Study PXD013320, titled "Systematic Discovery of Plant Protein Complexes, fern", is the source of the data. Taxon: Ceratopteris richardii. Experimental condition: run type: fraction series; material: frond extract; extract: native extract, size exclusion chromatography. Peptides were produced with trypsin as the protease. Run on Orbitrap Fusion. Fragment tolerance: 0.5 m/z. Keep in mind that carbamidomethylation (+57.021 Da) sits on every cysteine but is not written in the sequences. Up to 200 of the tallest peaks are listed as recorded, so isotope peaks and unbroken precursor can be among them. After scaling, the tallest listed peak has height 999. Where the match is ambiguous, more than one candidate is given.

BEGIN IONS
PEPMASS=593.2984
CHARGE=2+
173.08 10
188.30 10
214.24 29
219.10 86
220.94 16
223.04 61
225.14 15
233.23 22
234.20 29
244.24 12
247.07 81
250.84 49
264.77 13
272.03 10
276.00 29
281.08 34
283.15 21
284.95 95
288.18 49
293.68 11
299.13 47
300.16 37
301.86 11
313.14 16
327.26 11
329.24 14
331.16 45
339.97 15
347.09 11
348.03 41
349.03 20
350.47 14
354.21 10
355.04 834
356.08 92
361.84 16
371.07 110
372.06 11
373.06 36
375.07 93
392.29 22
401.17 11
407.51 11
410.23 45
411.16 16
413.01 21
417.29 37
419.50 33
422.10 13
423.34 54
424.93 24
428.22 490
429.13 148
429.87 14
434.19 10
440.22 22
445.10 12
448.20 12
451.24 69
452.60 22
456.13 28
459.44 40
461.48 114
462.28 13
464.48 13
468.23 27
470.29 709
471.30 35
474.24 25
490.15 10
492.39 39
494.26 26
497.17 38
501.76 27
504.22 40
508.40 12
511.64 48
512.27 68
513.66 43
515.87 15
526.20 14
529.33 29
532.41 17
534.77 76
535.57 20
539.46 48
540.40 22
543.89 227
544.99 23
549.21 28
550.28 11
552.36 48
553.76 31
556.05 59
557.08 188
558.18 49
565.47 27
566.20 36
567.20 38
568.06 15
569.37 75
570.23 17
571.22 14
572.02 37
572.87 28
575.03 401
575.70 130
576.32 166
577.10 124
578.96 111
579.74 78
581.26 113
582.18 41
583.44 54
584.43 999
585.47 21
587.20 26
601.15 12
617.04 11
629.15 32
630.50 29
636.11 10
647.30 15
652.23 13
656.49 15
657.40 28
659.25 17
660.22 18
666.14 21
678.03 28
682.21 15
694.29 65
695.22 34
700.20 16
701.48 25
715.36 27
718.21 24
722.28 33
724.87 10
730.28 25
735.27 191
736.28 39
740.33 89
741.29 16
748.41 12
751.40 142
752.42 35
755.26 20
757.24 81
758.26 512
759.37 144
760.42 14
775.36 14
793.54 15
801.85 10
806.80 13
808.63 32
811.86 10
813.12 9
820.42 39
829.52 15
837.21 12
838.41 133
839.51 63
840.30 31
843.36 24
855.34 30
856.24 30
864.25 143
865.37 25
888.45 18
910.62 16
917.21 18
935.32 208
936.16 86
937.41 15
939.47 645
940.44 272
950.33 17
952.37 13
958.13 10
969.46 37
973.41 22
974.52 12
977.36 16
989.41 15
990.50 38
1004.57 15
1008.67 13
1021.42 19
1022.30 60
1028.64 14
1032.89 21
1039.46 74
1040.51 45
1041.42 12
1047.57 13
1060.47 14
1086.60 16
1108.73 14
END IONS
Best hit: VFTSGHEPPSK
Est. probability: 99%
Modified residues: none
Bonds covered: 9 of 10
Source protein: C2 domain-containing protein (KP509_29G061200, A0A8T2R9Z0)
Organism: Ceratopteris richardii
Order taken from the database: H6-E7
Interpreted peaks: 219.10 a(2), 234.20 y(2), 247.07 b(2), 331.16 y(3), 410.23 y(4)-H2O, 417.29 b(4)-H2O, 428.22 y(4), 429.13 y(4) iso1, 470.29 y(9)(2+), 474.24 b(5)-H2O, 543.89 y(10)(2+), 584.43 parent-H2O(2+), 694.29 y(6), 695.22 y(6) iso1, 740.33 b(7)-H2O, 741.29 b(7)-H2O iso1, 751.40 y(7), 752.42 y(7) iso1, 758.26 b(7), 759.37 b(7) iso1, 820.42 y(8)-H2O, 838.41 y(8), 839.51 y(8) iso1, 855.34 b(8), 939.47 y(9), 940.44 y(9) iso1, 1039.46 b(10), 1040.51 b(10) iso1